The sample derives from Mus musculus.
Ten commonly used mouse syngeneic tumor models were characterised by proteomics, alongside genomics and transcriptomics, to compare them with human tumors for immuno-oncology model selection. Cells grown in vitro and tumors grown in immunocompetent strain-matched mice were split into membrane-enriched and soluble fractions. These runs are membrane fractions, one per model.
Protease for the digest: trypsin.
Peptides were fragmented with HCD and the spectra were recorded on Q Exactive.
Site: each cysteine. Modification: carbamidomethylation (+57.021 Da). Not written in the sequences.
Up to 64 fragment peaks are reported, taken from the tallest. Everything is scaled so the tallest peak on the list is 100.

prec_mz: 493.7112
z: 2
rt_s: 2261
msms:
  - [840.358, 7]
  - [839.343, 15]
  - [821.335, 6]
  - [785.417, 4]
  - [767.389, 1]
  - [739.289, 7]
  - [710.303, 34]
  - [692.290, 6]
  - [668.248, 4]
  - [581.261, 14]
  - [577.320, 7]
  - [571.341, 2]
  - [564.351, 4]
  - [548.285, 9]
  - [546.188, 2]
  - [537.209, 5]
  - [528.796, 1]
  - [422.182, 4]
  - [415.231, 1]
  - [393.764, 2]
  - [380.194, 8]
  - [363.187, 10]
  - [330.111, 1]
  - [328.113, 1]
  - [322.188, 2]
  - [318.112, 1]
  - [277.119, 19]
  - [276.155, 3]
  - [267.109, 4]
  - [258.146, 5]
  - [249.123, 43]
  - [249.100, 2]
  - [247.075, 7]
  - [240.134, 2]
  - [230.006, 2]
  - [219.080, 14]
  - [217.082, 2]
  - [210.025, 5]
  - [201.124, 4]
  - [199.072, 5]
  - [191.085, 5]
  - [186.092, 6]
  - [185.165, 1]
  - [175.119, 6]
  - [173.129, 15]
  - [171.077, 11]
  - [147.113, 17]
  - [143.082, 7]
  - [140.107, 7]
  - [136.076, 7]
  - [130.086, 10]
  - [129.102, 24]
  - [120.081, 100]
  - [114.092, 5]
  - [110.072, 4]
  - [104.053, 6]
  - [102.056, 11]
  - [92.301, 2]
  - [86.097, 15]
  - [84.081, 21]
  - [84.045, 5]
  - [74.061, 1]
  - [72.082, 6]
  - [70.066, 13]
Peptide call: FEESMSEK (0.99)
PTMs: none
Formula: C41H63N9O17S
Share of listed intensity explained: 65%
Cleavages seen: 6 of 7
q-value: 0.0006
Taxon: Mus musculus
Measured neutral mass: 985.408 Da
Order not shown by the fragments: S4-M5
Peak annotations:
* 120.081 = imm(F)
* 249.123 = a2
* 710.303 = y6
* 129.102 = y1-H2O
* 84.081 = imm(K-NH3)
* 277.119 = b2
* 147.113 = y1
* 839.343 = y7
* 219.080 = internal SM
* 581.261 = y5
* 102.056 = imm(E)
* 130.086 = y1-NH3
* 363.187 = y3
* 692.290 = y6-H2O
* 821.335 = y7-H2O
* 104.053 = imm(M)
* 191.085 = internal SM-CO
* 258.146 = y2-H2O
* 84.045 = imm(E-H2O)
* 199.072 = internal ES-H2O
* 276.155 = y2
* 217.082 = internal ES